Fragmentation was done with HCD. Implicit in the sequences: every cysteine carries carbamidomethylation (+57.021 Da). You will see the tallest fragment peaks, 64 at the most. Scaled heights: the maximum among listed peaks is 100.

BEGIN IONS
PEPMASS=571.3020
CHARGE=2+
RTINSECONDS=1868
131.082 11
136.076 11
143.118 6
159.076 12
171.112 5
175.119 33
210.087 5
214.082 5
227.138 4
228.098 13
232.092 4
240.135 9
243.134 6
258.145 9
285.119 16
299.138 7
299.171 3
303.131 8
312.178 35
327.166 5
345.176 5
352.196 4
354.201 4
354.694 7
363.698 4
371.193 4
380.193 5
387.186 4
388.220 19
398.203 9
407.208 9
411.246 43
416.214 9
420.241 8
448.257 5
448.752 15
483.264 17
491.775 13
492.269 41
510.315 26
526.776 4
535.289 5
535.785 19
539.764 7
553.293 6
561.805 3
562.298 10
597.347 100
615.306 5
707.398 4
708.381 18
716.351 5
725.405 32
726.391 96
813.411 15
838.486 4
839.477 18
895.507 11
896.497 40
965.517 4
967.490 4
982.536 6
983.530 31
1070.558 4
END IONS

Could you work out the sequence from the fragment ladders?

Precursor record: m/z 571.3020 | charge 2+ | neutral mass 1140.589 Da.

y series | from C-terminus | start H2O + H+ (19.018):
y1 175.119: +156.101 = R
y2 312.178: +137.059 = H
y3 411.246: +99.068 = V
y4 510.315: +99.069 = V
y5 597.347: +87.032 = S
y6 726.391: +129.044 = a mass that would fit E
y7 839.477: +113.086 = L/I
y8 896.497: +57.020 = G
y9 983.530: +87.033 = S
y10 1070.558: +87.028 = S
Final y -> MH+: 71.04 = A

b series read N-terminus first; origin at a proton (1.007):
b2 159.076: +158.069 = possibly A + S, or G + T (order not shown)
b4 303.131: +144.055 = possibly G + S (order not shown)
b5 416.214: +113.083 = L/I
b? 967.490: +551.276 = a gap of unknown composition
From the last b ion up to MH+ less water: 156.10 = R

From these steps alone: ASSGL(129.044 Da)SVVHR. Each L may be isoleucine.

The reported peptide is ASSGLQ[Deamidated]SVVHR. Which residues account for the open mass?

129.044: Q[Deamidated], 129.043 by calculation
The whole peptide comes to 1140.589 Da, against 1140.589 measured.

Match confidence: 99%
Assigned peaks:
175.119  y1 +R
312.178  y2 +H
411.246  y3 +V
510.315  y4 +V
597.347  y5 +S
726.391  y6 +Q[Deamidated]
363.698  y6^2
839.477  y7 +L
420.241  y7^2
896.497  y8 +G
448.752  y8^2
983.530  y9 +S
492.269  y9^2
1070.558  y10 +S
535.785  y10^2
159.076  b2 +AS
303.131  b4 +SG
416.214  b5 +L
967.490  b10
708.381  y6-H2O
354.694  y6-H2O^2
965.517  y9-H2O
483.264  y9-H2O^2
526.776  y10-H2O^2
228.098  b3-H2O
285.119  b4-H2O
398.203  b5-H2O
131.082  a2
388.220  a5
562.298  precursor-H2O^2
143.118  int GL-CO
171.112  int GL
214.082  int SSG-H2O
232.092  int SSG
240.135  int SGL-H2O
243.134  int LQ[Deamidated]
258.145  int SGL
345.176  int SSGL
387.186  int SGLQ[Deamidated]